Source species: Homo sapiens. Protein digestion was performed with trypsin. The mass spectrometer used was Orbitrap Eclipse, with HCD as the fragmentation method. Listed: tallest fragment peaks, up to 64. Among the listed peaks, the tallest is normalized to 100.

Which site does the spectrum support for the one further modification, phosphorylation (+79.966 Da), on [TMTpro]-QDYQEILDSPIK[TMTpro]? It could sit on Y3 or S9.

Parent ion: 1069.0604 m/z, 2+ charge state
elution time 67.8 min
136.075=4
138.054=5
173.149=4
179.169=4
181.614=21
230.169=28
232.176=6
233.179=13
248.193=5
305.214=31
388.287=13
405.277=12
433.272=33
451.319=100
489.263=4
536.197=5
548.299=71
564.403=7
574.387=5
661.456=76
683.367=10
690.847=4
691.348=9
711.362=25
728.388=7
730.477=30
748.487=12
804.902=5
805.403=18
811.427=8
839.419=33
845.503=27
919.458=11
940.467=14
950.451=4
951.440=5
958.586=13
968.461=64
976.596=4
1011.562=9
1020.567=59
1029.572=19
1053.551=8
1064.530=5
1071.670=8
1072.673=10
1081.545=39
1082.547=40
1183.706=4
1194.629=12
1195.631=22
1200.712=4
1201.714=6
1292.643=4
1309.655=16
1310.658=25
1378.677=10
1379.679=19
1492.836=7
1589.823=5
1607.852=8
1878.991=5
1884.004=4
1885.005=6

The ion evidence from b4 at 839.419, b5 at 968.461 and b6 at 1081.545 matches a modified S9 and not a modification on Y3. So it is S9: [TMTpro]-QDYQEILDS[Phospho]PIK[TMTpro].

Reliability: secure, 99%
Peaks accounted for:
Imm-Y: 136.075
whole tag: 305.214
a1: 405.277
b1: 433.272
y1: 451.319
int DYQE: 536.197
b2: 548.299
y2: 564.403
y3: 661.456
a3: 683.367
b3: 711.362
y4-H3PO4: 730.477
y4-NH3: 811.427
b4: 839.419
y5-H3PO4: 845.503
a5: 940.467
b5-H2O: 950.451
b5-NH3: 951.440
y6-H3PO4: 958.586
b5: 968.461
a6: 1053.551
y7-H3PO4: 1071.670
b6: 1081.545
b6+i: 1082.547
b7: 1194.629
y8-H3PO4: 1200.712
b8: 1309.655
b9-H3PO4: 1378.677
y10: 1589.823